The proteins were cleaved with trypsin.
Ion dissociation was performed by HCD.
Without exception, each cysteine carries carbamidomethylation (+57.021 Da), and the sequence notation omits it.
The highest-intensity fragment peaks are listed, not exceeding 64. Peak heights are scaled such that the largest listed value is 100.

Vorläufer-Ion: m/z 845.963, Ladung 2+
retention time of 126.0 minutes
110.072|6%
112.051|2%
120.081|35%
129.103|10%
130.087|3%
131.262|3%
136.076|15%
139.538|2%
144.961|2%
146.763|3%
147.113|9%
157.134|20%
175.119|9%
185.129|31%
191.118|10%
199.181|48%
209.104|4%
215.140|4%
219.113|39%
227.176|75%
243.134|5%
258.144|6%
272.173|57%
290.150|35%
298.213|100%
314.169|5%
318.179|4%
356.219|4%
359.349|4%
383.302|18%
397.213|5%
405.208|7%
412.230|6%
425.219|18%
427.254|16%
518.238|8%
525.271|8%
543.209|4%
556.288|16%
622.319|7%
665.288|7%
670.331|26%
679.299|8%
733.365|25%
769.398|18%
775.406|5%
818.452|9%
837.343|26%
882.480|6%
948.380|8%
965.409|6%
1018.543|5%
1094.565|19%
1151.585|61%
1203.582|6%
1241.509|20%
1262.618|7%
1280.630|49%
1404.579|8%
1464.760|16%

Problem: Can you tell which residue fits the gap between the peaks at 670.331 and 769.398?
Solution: The two peaks differ by 99.067; this matches valine (V), residue mass 99.068.

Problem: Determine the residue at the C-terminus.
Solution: K (lysine).

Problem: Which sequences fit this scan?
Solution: {"IIAIEGPDLVNGSHQK": 0.99}

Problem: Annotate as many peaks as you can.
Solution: {"298.21": "b3", "227.18": "b2", "1151.59": "y11", "1280.63": "y12", "199.18": "a2", "185.13": "IA internal", "670.33": "y6", "157.13": "IA-CO internal", "1094.57": "y10", "769.40": "y7", "1464.76": "y14", "427.25": "IAIE internal", "556.29": "y5", "129.10": "y1-H2O", "147.11": "y1", "1262.62": "y12-H2O", "882.48": "y8", "110.07": "H immonium", "258.14": "y2-NH3", "412.23": "y3", "243.13": "IE internal", "215.14": "IE-CO internal", "130.09": "y1-NH3"}

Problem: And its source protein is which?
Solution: Serine/threonine-protein kinase haspin (HASPIN, Q8TF76), residues 512 to 527.

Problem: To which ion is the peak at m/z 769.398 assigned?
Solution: m/z 769.398 corresponds to y7, i.e. the last 7 residues (VNGSHQK), charge 1+.

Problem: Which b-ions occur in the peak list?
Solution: b2 and b3.